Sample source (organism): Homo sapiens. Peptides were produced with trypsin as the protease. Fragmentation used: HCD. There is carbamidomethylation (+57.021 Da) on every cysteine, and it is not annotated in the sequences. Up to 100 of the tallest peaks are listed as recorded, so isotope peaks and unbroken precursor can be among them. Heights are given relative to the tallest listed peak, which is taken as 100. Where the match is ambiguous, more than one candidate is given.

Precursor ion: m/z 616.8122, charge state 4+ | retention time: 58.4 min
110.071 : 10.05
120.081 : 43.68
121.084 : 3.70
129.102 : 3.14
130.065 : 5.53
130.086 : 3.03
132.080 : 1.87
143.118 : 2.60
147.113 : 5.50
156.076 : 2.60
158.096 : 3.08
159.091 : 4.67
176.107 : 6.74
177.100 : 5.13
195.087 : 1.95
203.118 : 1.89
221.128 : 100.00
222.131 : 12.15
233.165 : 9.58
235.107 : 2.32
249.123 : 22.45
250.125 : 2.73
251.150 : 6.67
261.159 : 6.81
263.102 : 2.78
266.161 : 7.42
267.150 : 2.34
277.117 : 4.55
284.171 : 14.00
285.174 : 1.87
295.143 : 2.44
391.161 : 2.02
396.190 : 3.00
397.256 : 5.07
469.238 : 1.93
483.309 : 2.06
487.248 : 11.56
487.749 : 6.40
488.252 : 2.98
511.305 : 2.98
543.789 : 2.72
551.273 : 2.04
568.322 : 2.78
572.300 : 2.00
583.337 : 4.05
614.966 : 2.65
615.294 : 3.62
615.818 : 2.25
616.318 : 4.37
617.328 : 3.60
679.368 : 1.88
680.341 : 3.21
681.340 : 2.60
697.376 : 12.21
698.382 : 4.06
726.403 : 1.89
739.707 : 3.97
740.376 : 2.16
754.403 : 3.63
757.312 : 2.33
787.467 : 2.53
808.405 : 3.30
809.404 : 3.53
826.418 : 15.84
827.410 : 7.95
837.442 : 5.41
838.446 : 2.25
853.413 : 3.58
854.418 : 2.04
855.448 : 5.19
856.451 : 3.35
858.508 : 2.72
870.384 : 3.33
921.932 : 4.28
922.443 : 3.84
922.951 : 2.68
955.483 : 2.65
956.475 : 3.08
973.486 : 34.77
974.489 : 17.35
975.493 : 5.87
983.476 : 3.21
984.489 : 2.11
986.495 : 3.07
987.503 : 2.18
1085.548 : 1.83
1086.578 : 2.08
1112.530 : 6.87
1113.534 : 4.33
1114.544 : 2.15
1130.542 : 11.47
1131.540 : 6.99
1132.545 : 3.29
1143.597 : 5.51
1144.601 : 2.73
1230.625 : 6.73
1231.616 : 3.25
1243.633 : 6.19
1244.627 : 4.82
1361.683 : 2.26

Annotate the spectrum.
147.113 y1 +K, 284.171 y2 +H, 397.256 y3 +L, 583.337 y4 +W, 697.376 y5 +N, 826.418 y6 +E, 973.486 y7 +F, 487.248 y7^2, 1086.578 y8 +I, 543.789 y8^2, 1143.597 y9 +G, 572.300 y9^2, 1230.625 y10 +S, 853.413 y14^2, 921.932 y15^2 +H, 614.966 y15^3, 249.123 b2 +TF, 396.190 b3 +F, 129.102 y1-18, 130.086 y1-17, 266.161 y2-18, 808.405 y6-18, 955.483 y7-18, 1085.548 b9-18, 221.128 a2, 195.087 int HG, 233.165 int FI-28, 251.150 int IH, 261.159 int FI, 267.150 int FF-28, 277.117 int FE, 295.143 int FF, 391.161 int FEN, 511.305 int FIIH, 551.273 int NWLH, 110.071 H immonium, 120.081 F immonium, 159.091 W immonium, 121.084 F immonium isotope, 222.131 a2 isotope, 250.125 b2 isotope, 285.174 y2 isotope, 487.749 y7^2 isotope, 488.252 y7^2 2nd isotope, 698.382 y5 isotope, 974.489 y7 isotope, 975.493 y7 2nd isotope, 1144.601 y9 isotope

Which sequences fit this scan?
TFFIIHGWTMSGIFENWLHK
Reliability: very high

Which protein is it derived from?
Endothelial lipase (LIPG, Q9Y5X9), residues 85 to 104.